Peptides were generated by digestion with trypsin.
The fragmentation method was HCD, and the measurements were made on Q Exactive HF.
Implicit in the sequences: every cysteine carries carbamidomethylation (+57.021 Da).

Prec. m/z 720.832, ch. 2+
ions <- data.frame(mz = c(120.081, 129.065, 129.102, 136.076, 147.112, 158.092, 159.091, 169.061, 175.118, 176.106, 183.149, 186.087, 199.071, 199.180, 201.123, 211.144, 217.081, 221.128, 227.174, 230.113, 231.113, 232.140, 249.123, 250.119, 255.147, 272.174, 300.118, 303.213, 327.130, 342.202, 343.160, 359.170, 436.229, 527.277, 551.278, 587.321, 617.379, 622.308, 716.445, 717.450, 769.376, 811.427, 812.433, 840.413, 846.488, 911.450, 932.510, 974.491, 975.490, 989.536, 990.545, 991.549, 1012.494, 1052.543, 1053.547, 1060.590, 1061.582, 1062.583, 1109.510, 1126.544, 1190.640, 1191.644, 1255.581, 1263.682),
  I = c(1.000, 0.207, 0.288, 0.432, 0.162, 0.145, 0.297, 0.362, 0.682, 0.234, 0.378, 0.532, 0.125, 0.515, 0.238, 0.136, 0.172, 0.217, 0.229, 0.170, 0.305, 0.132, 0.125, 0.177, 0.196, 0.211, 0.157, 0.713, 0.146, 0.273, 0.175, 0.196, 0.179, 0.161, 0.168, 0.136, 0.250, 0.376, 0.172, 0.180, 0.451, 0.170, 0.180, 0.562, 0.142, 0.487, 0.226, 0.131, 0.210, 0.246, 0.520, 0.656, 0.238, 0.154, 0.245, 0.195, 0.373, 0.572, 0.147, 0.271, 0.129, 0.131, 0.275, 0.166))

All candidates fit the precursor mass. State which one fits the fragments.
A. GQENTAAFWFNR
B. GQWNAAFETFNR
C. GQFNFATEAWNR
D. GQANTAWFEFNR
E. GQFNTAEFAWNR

It is A, GQENTAAFWFNR. Matching b and y ions: 10 for A, 4 for B, 3 for C, 4 for D and 3 for E.

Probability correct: 0.99
Ion assignments:
  120.08 immonium F
  158.09 a2
  159.09 immonium W
  169.06 b2-NH3
  175.12 y1
  186.09 b2
  436.23 y3
  622.31 y4
  769.38 y5
  840.41 y6
  911.45 y7
  1012.49 y8
  1109.51 y9-NH3
  1126.54 y9
  1255.58 y10